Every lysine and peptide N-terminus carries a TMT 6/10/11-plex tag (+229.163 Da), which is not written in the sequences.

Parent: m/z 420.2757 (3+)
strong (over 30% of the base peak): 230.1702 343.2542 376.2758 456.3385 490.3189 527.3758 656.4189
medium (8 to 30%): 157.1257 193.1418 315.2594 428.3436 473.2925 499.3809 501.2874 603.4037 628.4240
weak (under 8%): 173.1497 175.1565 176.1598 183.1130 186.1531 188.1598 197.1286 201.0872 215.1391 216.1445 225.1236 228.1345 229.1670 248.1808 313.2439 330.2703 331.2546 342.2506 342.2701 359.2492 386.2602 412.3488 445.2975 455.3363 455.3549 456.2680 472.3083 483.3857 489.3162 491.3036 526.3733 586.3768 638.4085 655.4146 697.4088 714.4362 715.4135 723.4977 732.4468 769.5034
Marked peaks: 376.2758 = y1 +K, 490.3189 = y2 +N, 603.4037 = y3 +L, 732.4468 = y4 +E, 343.2542 = b1 +L, 456.3385 = b2 +L, 527.3758 = b3 +A, 656.4189 = b4 +E, 769.5034 = b5 +L, 359.2492 = y1-NH3, 472.3083 = y2-H2O, 473.2925 = y2-NH3, 586.3768 = y3-NH3, 714.4362 = y4-H2O, 715.4135 = y4-NH3, 638.4085 = b4-H2O, 315.2594 = a1, 428.3436 = a2, 499.3809 = a3, 628.4240 = a4, 201.0872 = internal AE, 228.1345 = internal LN, 230.1702 = cleaved tag
Rank 1: LLAELNK (secure)
Mass error: -0.8 ppm | Matched intensity: 88% | Bond coverage: 6 of 6 | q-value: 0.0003 | Observed mass: 1257.805 Da | Stretches of unproven order: none

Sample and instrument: Taxonomy: Drosophila melanogaster. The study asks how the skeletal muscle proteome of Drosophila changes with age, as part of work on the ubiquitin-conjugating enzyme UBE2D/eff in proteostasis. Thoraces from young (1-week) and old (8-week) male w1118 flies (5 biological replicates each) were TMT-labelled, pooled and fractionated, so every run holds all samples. Conditions of this sample: run type: fraction series; strain: w1118; material: thorax (skeletal muscle), male; mixed conditions: age 1 week and 8 weeks; fraction: 6. The proteins underwent trypsin digestion. Fragmentation was carried out by HCD, with Orbitrap Fusion as the instrument.